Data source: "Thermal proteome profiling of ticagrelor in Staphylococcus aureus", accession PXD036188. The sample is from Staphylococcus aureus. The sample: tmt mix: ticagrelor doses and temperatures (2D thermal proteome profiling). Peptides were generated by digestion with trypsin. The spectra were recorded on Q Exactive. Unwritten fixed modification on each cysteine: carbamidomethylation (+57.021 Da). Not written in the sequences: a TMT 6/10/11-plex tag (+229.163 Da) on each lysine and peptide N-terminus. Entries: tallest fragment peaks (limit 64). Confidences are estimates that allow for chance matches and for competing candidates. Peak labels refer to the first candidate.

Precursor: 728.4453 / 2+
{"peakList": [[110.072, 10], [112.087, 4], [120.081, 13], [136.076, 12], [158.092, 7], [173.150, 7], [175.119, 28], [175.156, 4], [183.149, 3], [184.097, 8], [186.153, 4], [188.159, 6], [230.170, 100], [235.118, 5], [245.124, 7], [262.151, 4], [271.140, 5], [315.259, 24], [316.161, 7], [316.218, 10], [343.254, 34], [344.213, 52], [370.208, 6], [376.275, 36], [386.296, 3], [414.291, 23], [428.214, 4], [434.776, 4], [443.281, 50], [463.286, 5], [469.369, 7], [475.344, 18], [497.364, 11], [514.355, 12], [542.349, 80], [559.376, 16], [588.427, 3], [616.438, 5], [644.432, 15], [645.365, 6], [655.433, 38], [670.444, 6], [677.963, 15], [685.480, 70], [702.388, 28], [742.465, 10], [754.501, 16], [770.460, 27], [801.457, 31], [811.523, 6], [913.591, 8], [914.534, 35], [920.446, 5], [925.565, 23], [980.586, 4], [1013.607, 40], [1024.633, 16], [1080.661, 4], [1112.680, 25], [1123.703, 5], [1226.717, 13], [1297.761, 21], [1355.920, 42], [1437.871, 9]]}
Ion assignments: [(112.087, "Imm-R-NH3"), (158.092, "y1-NH3"), (175.119, "y1"), (230.170, "intact tag"), (245.124, "y2-NH3"), (262.151, "y2"), (271.140, "int(VGGG)"), (316.161, "y3-NH3"), (316.218, "a1"), (344.213, "b1"), (443.281, "b2"), (514.355, "a3"), (542.349, "b3"), (645.365, "y7"), (655.433, "b4"), (702.388, "y8"), (754.501, "b5"), (801.457, "y9"), (811.523, "b6"), (914.534, "y10"), (925.565, "b8"), (1013.607, "y11"), (1024.633, "b9"), (1112.680, "y12"), (1123.703, "b10")]
ID: NVVIVGGGVVASR
Assignment confidence: 99%
Calculated monoisotopic mass: 1454.8772 Da; Error: -0.8 ppm; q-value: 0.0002